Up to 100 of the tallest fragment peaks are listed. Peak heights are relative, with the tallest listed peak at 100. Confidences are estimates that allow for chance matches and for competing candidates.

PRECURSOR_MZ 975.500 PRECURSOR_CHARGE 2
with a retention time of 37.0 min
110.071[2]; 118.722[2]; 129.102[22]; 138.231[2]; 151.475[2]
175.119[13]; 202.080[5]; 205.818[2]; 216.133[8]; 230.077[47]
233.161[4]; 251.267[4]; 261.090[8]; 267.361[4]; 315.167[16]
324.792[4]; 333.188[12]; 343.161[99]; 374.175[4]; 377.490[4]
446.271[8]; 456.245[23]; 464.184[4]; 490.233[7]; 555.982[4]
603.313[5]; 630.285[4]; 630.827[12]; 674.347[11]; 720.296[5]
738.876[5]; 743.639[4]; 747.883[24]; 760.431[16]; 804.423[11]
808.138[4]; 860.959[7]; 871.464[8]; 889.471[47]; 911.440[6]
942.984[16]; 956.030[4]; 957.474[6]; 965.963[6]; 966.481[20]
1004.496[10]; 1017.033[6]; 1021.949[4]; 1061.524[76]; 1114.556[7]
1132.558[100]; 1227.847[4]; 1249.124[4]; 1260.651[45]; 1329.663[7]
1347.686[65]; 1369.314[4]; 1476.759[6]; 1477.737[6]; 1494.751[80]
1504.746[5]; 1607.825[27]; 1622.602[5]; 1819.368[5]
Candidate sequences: {"NDIIFSKAGDESNIIASR": "99%"}
PTMs: none; Chemical formula: C83H136N24O30; Calculated mass: 1948.9854 Da; Matched intensity: 80%; Bond coverage: 13 of 17; Observed mass: 1948.985 Da; Residues the ladder does not order: N1-D2, S12-I14, A16-S17
Fragment matches:
- y11, 1132.56
- b3, 343.16
- y14, 1494.75
- b10, 1061.52
- y13, 1347.69
- b2, 230.08
- b8, 889.47
- y12, 1260.65
- y15, 1607.83
- y14²⁺, 747.88
- b4, 456.25
- a3, 315.17
- y7, 760.43
- y1, 175.12
- y12²⁺, 630.83
- y3, 333.19
- y13²⁺, 674.35
- y15²⁺, 804.42
- y9, 1004.50
- internal SK, 216.13
- y4, 446.27
- b8-H2O, 871.46
- y16²⁺, 860.96
- y13-H2O, 1329.66
- y11-H2O, 1114.56
- y14-NH3, 1477.74
- b5, 603.31
- y14-H2O²⁺, 738.88
- a2, 202.08

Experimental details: Conditions of this sample: run type: standard. For these spectra the fragmentation method was HCD. Material: synthetic peptides.